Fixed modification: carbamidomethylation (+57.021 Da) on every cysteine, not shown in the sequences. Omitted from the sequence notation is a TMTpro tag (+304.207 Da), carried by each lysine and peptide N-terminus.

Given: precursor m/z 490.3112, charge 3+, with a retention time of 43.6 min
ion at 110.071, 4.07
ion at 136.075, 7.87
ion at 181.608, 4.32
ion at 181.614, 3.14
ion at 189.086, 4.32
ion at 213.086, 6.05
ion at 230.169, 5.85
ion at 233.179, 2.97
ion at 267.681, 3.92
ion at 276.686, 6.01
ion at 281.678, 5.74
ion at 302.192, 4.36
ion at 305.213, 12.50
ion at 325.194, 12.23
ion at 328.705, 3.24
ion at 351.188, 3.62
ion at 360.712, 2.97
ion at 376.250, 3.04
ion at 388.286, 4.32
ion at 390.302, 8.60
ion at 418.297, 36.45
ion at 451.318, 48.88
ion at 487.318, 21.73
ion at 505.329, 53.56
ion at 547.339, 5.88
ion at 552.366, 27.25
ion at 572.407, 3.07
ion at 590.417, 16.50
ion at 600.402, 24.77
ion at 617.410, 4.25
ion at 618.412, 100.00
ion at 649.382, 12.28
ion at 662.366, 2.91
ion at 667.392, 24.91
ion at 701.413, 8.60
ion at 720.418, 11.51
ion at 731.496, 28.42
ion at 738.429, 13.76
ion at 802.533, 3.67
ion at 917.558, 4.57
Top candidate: ISLLADTK
Chance of being right: 0.99
Other contenders: none
Modifications: only the fixed ones | Formula: C54[13C]14H119N11[15N]4O19 | Calculated mass: 1467.9158 Da | Error: -2.7 ppm | Bond coverage: 7 of 7 | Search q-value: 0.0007 | Organism: Homo sapiens | Precursor neutral mass: 1467.912 Da
Assignments:
mz,ion
451.318,y1 +K
552.366,y2 +T
276.686,y2 2+
667.392,y3 +D
738.429,y4 +A
418.297,b1 +I
505.329,b2 +S
618.412,b3 +L
731.496,b4 +L
802.533,b5 +A
917.558,b6 +D
267.681,y2-H2O 2+
649.382,y3-H2O
325.194,y3-H2O 2+
720.418,y4-H2O
360.712,y4-H2O 2+
487.318,b2-H2O
600.402,b3-H2O
390.302,a1
590.417,a3
305.213,intact tag

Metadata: Sample organism: Homo sapiens. Recorded for this sample: material: Merkel cell carcinoma cells. Protein cleavage by trypsin. Instrument: Orbitrap Eclipse, HCD.